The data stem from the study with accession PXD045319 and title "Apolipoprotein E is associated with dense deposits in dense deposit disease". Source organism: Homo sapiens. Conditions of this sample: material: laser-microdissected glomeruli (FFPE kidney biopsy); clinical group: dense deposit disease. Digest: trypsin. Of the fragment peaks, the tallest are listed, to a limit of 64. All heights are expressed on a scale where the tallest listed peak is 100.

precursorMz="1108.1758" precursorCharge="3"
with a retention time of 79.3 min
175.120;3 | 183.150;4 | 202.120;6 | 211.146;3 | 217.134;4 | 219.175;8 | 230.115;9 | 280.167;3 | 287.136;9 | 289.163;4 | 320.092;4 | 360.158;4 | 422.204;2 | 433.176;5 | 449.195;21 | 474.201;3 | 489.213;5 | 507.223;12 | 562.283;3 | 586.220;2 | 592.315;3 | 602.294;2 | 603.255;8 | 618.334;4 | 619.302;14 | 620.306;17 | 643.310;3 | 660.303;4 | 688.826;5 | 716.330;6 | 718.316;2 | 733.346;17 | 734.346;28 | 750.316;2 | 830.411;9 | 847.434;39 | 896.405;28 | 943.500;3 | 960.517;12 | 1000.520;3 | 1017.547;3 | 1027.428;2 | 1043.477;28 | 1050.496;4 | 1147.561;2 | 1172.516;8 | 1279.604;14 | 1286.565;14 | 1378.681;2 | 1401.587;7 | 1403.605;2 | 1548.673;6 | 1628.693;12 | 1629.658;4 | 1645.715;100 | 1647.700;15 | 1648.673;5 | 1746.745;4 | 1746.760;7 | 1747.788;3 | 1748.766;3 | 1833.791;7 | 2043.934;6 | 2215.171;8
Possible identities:
  (+57.02)-TAGYGINILGM(+15.99)DPLSTPFDNEFYNGLC(+57.02)NR	60%
  another sequence or form	40%
Measured neutral mass: 3321.506 Da
Labelled peaks:
175.120;3 y1 | 183.150;4 PL-CO internal | 202.120;6 a2 | 211.146;3 PL internal | 217.134;4 n/a | 219.175;8 n/a | 230.115;9 b2 | 280.167;3 n/a | 287.136;9 b3 | 289.163;4 y2 | 320.092;4 GM(+15.99)D internal | 360.158;4 PFD internal | 422.204;2 n/a | 433.176;5 LGM(+15.99)D internal | 449.195;21 y3 | 474.201;3 PFDN internal | 489.213;5 b5-H2O | 507.223;12 b5 | 562.283;3 y4 | 586.220;2 n/a | 592.315;3 a6 | 602.294;2 b6-H2O | 603.255;8 n/a | 618.334;4 n/a | 619.302;14 y5 | 620.306;17 b6 | 643.310;3 n/a | 660.303;4 n/a | 688.826;5 n/a | 716.330;6 n/a | 718.316;2 n/a | 733.346;17 y6 | 734.346;28 b7 | 750.316;2 PFDNEF internal | 830.411;9 b8-NH3 | 847.434;39 b8 | 896.405;28 y7 | 943.500;3 b9-NH3 | 960.517;12 b9 | 1000.520;3 b10-NH3 | 1017.547;3 b10 | 1027.428;2 n/a | 1043.477;28 y8 | 1050.496;4 n/a | 1147.561;2 b11-NH3 | 1172.516;8 y9 | 1279.604;14 b12 | 1286.565;14 y10 | 1378.681;2 n/a | 1401.587;7 y11 | 1403.605;2 n/a | 1548.673;6 y12 | 1628.693;12 y13-NH3 | 1629.658;4 n/a | 1645.715;100 y13 | 1647.700;15 n/a | 1648.673;5 n/a | 1746.745;4 n/a | 1746.760;7 y14 | 1747.788;3 n/a | 1748.766;3 n/a | 1833.791;7 y15 | 2043.934;6 y17 | 2215.171;8 n/a